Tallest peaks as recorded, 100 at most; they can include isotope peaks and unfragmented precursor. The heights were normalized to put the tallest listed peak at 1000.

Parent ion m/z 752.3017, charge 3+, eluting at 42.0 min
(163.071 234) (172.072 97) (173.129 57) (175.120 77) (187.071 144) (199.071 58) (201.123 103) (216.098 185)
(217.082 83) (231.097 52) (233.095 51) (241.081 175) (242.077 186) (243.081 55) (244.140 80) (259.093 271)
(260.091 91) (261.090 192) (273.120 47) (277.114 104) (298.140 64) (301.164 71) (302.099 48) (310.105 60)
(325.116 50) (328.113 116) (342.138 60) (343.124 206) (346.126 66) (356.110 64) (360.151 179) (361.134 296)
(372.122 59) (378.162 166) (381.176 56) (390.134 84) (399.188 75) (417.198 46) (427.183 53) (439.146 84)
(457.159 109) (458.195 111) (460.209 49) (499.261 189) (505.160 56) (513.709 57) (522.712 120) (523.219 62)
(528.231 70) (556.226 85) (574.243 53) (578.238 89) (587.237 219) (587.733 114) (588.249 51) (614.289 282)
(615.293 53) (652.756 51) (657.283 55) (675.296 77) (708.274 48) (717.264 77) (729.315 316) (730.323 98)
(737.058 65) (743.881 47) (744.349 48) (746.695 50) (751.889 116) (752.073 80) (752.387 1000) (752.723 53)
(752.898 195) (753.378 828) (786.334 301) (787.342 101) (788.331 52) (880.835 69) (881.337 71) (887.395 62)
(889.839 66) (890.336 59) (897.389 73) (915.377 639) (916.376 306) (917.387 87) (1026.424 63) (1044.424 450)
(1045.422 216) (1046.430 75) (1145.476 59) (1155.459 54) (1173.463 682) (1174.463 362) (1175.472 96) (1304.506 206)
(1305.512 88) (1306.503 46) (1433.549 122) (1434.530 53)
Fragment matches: y2 at 163.071, int(NG) at 172.072, int(TV-CO) at 173.129, int(GE) at 187.071, int(TD-H2O) at 199.071, int(TV) at 201.123, int(TN) at 216.098, int(TD) at 217.082, int(EE-CO) at 231.097, int(EM-CO) at 233.095, int(EE-H2O) at 241.081, int(EM-H2O) at 243.081, b2 at 244.140, int(EE) at 259.093, y3-NH3 at 260.091, int(EM) at 261.090, int(TNG) at 273.120, y3 at 277.114, b3 at 301.164, int(DGE) at 302.099, int(EDT-H2O) at 328.113, int(EDT) at 346.126, y4-H2O at 360.151, y4-NH3 at 361.134, int(EEM-H2O) at 372.122, y4 at 378.162, int(EEM) at 390.134, int(DTVT) at 417.198, b9^2+ at 458.195, y5-NH3 at 460.209, b5 at 499.261, int(MEED) at 505.160, b10-H2O^2+ at 513.709, b10^2+ at 522.712, b10^2+ iso1 at 523.219, b11-H2O^2+ at 578.238, b11^2+ at 587.237, b11^2+ iso1 at 587.733, b6 at 614.289, b6 iso1 at 615.293, b12^2+ at 652.756, y7-H2O at 675.296, b13-H2O^2+ at 708.274, b7 at 729.315, b7 iso1 at 730.323, b8 at 786.334, b8 iso1 at 787.342, b16-H2O^2+ at 880.835, b16-H2O^2+ iso1 at 881.337, b16^2+ at 889.839, b16^2+ iso1 at 890.336, b9 at 915.377, b9 iso1 at 916.376, b9 iso2 at 917.387, b10 at 1044.424, b10 iso1 at 1045.422, b10 iso2 at 1046.430, a11 at 1145.476, b11-H2O at 1155.459, b11 at 1173.463, b11 iso1 at 1174.463, b11 iso2 at 1175.472, b12 at 1304.506, b12 iso1 at 1305.512, b13 at 1433.549
Peptide call: RSGPTDDGEEEMEEDTVTNGS (secure)
Mods: none
Elemental formula: C86H135N25O44S
Precursor error: +0.8 ppm
Explained intensity: 68%
Bond coverage: 15 of 20
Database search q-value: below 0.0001
Source protein: U2 small nuclear ribonucleoprotein A' (SNRPA1, P09661)
Measured neutral mass: 2253.883 Da
Stretches of unproven order: R1-S2, P4-T5, E14-T16, G20-S21

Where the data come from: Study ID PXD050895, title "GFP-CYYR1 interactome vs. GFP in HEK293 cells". Species sampled: Homo sapiens. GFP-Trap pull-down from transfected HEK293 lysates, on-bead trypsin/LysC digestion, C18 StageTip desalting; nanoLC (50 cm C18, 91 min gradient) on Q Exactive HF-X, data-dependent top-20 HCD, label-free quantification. Sample details: strain: HEK293; material: cell lysate; extract: GFP-Trap affinity pull-down. Digestion was done with trypsin. The instrument was Q Exactive HF-X, and the fragmentation method was HCD.